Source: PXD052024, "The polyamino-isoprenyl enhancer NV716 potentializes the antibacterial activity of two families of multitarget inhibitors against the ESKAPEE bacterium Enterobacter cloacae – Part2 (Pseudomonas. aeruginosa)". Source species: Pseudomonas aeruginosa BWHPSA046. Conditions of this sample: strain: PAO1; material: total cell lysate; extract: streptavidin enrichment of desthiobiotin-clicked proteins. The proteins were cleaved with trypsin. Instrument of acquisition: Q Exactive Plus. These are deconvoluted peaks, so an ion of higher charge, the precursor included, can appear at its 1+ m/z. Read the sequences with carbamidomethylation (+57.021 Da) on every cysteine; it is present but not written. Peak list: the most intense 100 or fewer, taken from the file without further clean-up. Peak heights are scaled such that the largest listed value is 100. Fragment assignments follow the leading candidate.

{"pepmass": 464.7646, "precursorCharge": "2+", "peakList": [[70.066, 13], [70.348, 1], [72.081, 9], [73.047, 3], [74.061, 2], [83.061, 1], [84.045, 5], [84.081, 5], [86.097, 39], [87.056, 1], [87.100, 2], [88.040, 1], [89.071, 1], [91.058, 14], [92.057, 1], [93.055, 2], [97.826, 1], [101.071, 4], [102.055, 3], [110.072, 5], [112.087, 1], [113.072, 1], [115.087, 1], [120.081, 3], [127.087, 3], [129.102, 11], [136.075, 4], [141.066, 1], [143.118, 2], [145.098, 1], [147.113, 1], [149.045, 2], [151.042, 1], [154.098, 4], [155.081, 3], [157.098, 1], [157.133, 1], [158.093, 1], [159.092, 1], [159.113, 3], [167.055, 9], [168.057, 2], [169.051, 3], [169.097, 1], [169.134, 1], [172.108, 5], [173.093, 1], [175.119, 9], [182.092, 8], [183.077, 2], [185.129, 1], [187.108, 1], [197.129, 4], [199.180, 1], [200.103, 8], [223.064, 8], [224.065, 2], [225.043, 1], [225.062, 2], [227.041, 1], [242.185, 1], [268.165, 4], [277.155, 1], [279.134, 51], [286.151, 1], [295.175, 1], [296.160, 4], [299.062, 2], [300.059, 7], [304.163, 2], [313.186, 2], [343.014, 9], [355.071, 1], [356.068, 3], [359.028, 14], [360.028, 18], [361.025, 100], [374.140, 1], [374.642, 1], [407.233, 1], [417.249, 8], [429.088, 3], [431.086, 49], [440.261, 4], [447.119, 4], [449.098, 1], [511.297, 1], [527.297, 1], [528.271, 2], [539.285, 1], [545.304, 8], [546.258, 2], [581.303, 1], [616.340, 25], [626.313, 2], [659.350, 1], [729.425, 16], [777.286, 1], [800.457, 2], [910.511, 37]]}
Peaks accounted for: 86.097 is L/I immonium, 616.340 is y5, 729.425 is y6, 175.119 is y1, 200.103 is b2, 182.092 is b2-H2O, 417.249 is y3, 545.304 is y4, 172.108 is a2, 84.045 is E-H2O immonium, 296.160 is b3-NH3, 101.071 is a1, 102.055 is E immonium, 800.457 is y7, 183.077 is b2-NH3, 87.100 is L/I immonium+i, 304.163 is y2, 313.186 is b3, 295.175 is b3-H2O, 112.087 is R-NH3 immonium, 286.151 is y2-H2O, 158.093 is y1-NH3, 527.297 is y4-H2O
Best candidate: QAIAQLER [99%]
Modified residues: none | Formula: C39H69N13O13 | Share of listed intensity explained: 25% | Cleavages seen: 7 of 7 | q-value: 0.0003 | Neutral mass: 927.515 Da | Residues whose order the peaks leave open: none